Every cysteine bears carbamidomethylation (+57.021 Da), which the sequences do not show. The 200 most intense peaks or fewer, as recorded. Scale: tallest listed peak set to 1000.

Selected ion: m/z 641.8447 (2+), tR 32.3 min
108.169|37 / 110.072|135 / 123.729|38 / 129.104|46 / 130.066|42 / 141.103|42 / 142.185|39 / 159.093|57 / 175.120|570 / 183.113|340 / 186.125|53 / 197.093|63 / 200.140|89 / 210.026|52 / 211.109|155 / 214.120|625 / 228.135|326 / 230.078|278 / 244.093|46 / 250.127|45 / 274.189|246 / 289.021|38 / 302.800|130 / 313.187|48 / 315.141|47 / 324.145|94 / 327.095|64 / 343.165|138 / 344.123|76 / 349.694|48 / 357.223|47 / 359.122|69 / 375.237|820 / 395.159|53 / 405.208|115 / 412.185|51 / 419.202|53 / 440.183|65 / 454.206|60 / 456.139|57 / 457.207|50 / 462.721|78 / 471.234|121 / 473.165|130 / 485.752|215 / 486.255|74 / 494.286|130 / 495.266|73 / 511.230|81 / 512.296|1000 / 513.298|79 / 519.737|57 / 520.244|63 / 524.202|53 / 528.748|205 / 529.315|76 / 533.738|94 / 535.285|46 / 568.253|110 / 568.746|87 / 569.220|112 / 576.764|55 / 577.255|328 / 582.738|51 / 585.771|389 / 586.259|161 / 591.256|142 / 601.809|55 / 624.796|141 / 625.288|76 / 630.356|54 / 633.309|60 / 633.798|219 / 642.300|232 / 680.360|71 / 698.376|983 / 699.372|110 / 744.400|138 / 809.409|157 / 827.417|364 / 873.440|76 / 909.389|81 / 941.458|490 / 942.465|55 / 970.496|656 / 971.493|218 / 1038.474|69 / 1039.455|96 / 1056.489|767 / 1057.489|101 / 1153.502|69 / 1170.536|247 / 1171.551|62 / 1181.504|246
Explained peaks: y_1 +R (175.120); y_5 (529.315); y_6 +T (630.356); y_7 +N (744.400); y_8 +E (873.440); y_9 +P (970.496); y_9++ (485.752); y_10++ +V (535.285); b_2 +VN (214.120); b_3 +V (313.187); b_2-NH3 (197.093); a_2 (186.125); y_9++ isotope (486.255); y_9 isotope (971.493)
Assignment: VNVPENTPVGTR, probability 99%
Formula: C54H91N17O19; Monoisotopic mass: 1281.6677 Da; Intensity explained: 19%; Bonds covered: 7 of 11; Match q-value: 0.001; Protein: Protocadherin gamma a5 (Pcdhga5, A0A9K3Y883); Stretches of unproven order: V1-N2, P8-T11
Probable second peptide in the scan: LNDNEWHTVR [z=2] - b_2 (228.135); y_2 (274.189); y_3 (375.237); b_4 (457.207); y_4 (512.296); y_5 (698.376); y_6 (827.417); b_7 (909.389); y_7 (941.458); y_8 (1056.489); y_9 (1170.536)

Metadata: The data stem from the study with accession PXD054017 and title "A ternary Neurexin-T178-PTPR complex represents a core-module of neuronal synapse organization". The study's record names Mus musculus and Rattus norvegicus. The digest was prepared with trypsin. Fragmentation used: HCD.